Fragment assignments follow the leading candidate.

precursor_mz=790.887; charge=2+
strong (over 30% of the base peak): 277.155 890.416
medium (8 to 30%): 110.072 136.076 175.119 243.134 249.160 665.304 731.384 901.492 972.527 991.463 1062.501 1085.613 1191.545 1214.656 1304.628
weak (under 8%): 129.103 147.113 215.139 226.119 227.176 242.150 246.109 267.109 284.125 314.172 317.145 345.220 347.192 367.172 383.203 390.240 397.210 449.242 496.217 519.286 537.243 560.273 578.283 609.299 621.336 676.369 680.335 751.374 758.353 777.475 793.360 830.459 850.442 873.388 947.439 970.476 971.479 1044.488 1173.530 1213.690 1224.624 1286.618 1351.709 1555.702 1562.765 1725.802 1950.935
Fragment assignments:
- y1 +R, 175.119
- y4 +TC[+57.0215]T, 537.243
- y6 +GA, 665.304
- y7 +Q, 793.360
- y8 +P, 890.416
- y9 +T, 991.463
- y10 +A, 1062.501
- y11 +E, 1191.545
- y12 +L, 1304.628
- b2 +YL, 277.155
- b3 +L, 390.240
- b4 +E, 519.286
- y8-NH3, 873.388
- y10-H2O, 1044.488
- y11-H2O, 1173.530
- y12-H2O, 1286.618
- a2, 249.160
- internal LE-CO, 215.139
- internal PQ, 226.119
- internal LL, 227.176
- internal LE, 243.134
- internal LEA, 314.172
- Imm-Y, 136.076
Shortlist:
  YLLEATPQGATC[+57.0215]TR | 99%
Molecular formula: C67H109N19O23S | Share of listed intensity explained: 61% | Backbone bonds with an ion: 9 of 13 | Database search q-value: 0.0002 | Organism: Streptomyces rimosus | Measured neutral mass: 1579.759 Da

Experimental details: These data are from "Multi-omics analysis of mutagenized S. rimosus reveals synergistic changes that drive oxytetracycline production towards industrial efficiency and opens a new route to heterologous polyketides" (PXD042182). This sample is of Streptomyces rimosus subsp. rimosus origin. Recorded for this sample: material: cells. Protein digestion was performed with trypsin. Data acquired on Q Exactive HF. Fragment m/z values are singly charged equivalents where a charge could be assigned, and as recorded otherwise.